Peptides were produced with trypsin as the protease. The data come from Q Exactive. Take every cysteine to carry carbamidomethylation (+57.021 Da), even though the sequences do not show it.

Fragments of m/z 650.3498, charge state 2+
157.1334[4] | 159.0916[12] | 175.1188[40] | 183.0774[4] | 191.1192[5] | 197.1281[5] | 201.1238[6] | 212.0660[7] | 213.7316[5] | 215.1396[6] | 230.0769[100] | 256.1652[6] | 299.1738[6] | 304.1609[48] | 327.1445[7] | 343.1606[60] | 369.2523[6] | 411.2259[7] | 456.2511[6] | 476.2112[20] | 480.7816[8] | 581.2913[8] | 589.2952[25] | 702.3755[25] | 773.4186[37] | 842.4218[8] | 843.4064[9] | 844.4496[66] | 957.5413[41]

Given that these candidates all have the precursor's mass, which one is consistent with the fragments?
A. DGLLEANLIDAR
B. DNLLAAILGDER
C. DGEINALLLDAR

B - DNLLAAILGDER.

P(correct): 99%
Marked peaks: 230.08 [b2]; 844.45 [y8]; 343.16 [b3]; 304.16 [y2]; 957.54 [y9]; 175.12 [y1]; 773.42 [y7]; 589.30 [y5]; 702.38 [y6]; 476.21 [y4]; 581.29 [b6-NH3]; 212.07 [b2-H2O]; 256.17 [int. LAA]; 456.25 [b4]; 369.25 [int. LLAA]